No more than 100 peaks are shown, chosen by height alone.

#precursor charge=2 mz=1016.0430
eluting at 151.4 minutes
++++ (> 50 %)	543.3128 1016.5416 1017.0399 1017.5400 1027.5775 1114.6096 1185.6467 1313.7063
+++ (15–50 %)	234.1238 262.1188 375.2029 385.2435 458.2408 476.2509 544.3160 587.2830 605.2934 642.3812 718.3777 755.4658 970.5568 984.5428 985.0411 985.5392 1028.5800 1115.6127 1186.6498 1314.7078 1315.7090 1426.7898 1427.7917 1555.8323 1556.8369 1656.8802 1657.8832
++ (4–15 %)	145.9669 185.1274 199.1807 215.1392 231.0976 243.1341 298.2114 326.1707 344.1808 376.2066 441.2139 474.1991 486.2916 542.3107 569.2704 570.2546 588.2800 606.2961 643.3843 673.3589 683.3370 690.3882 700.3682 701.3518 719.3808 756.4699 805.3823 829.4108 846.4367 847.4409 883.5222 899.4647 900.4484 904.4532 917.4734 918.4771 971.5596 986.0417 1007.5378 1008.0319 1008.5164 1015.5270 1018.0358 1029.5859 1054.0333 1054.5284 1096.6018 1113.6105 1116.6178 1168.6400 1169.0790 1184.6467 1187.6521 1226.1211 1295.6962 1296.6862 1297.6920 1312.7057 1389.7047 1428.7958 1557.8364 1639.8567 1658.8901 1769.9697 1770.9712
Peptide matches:
1. NFLTELQASGSQLVGTSLR[Label:13C(6)15N(4)] | high
Modified residues: a heavy SILAC label on R19; Calculated mass: 2030.0672 Da; Mass error: +2.1 ppm; Matched intensity: 78%; Organism: Drosophila melanogaster; Order not shown by the fragments: N1-F2
Peak identities:
  185.1274 y(1)
  298.2114 y(2)
  385.2435 y(3)
  486.2916 y(4)
  543.3128 y(5)
  642.3812 y(6)
  755.4658 y(7)
  883.5222 y(8)
  970.5568 y(9)
  1027.5775 y(10)
  1114.6096 y(11)
  1185.6467 y(12)
  1313.7063 y(13)
  1426.7898 y(14)
  1555.8323 y(15)
  1656.8802 y(16)
  1769.9697 y(17)
  262.1188 b(2)
  375.2029 b(3)
  476.2509 b(4)
  605.2934 b(5)
  718.3777 b(6)
  846.4367 b(7)
  917.4734 b(8)
  1389.7047 b(13)
  1096.6018 y(11)-H2O
  1295.6962 y(13)-H2O
  1296.6862 y(13)-NH3
  1639.8567 y(16)-NH3
  458.2408 b(4)-H2O
  587.2830 b(5)-H2O
  700.3682 b(6)-H2O
  701.3518 b(6)-NH3
  829.4108 b(7)-NH3
  899.4647 b(8)-H2O
  900.4484 b(8)-NH3
  234.1238 a(2)
  1007.5378 p-NH3^2+
  215.1392 internal-LT
  231.0976 internal-TE
  243.1341 internal-EL
  326.1707 internal-LTE-H2O
  344.1808 internal-LTE
  376.2066 b(3) isotope
  544.3160 y(5) isotope
  606.2961 b(5) isotope
  643.3843 y(6) isotope
  719.3808 b(6) isotope
  756.4699 y(7) isotope
  847.4409 b(7) isotope
  918.4771 b(8) isotope
  971.5596 y(9) isotope
  1008.0319 p-NH3^2+ isotope
  1028.5800 y(10) isotope
  1029.5859 y(10) 2nd isotope
  1115.6127 y(11) isotope
  1116.6178 y(11) 2nd isotope
  1186.6498 y(12) isotope
  1187.6521 y(12) 2nd isotope
  1297.6920 y(13)-NH3 isotope
  1314.7078 y(13) isotope
  1315.7090 y(13) 2nd isotope
  1427.7917 y(14) isotope
  1428.7958 y(14) 2nd isotope
  1556.8369 y(15) isotope
  1557.8364 y(15) 2nd isotope
  1657.8832 y(16) isotope
  1658.8901 y(16) 2nd isotope
  1770.9712 y(17) isotope

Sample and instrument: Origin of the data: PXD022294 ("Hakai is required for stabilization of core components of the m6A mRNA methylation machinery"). Sample source (organism): Drosophila melanogaster. The sample: strain: S2R+; material: cells; silac mix: Hakai knockdown (heavy) vs lacZ control knockdown (light), forward. The protease used was trypsin. The mass spectrometer used was Q Exactive Plus, with HCD as the fragmentation method.